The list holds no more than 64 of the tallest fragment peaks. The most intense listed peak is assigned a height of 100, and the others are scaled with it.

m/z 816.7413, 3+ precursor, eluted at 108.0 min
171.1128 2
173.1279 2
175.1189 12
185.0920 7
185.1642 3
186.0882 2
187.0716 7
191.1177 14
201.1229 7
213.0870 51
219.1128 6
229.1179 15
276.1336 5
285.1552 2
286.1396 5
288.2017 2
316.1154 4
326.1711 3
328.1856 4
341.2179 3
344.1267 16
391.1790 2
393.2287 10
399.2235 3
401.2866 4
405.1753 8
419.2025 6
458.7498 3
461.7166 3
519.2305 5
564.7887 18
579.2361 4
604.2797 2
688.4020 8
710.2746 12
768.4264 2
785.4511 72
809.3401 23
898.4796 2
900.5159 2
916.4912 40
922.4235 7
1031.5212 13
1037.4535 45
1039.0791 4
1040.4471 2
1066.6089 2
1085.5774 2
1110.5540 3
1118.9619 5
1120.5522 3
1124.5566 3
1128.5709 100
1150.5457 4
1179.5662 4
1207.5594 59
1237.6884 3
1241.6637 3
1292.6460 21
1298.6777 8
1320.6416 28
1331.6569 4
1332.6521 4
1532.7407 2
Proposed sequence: RFDC(+57.02)MVLDLGLPDMPGTELIR (confidence 0.99)
PTMs: carbamidomethylation on C4 | Monoisotopic mass: 2447.2011 Da | Explained intensity: 89% | Cleavages seen: 16 of 20 | Source protein: histidine kinase (MXAN_0712, Q1DEE3) | Order not shown by the fragments: R1-D3, G16-E18
Explained peaks: 175.1189 y1, 288.2017 y2, 401.2866 y3, 688.4020 y6, 785.4511 y7, 393.2287 y7^2+, 916.4912 y8, 458.7498 y8^2+, 1031.5212 y9, 1128.5709 y10, 564.7887 y10^2+, 1241.6637 y11, 1298.6777 y12, 419.2025 b3, 579.2361 b4, 710.2746 b5, 809.3401 b6, 405.1753 b6^2+, 922.4235 b7, 461.7166 b7^2+, 1037.4535 b8, 519.2305 b8^2+, 1150.5457 b9, 1207.5594 b10, 604.2797 b10^2+, 1320.6416 b11, 768.4264 y7-NH3, 898.4796 y8-H2O, 1110.5540 y10-H2O, 1179.5662 a10, 1292.6460 a11, 171.1128 int. LG, 185.0920 int. PD-CO, 201.1229 int. LD-CO, 213.0870 int. PD, 229.1179 int. LD, 286.1396 int. DLG, 326.1711 int. LPD, 328.1856 int. VLD, 344.1267 int. PDM, 399.2235 int. LDLG

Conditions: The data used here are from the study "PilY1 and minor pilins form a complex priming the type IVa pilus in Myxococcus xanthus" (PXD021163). Organism: Myxococcus xanthus DK 1622. Conditions of this sample: strain: DK1622 derivative. The proteins had been digested by trypsin. MS used: Q Exactive.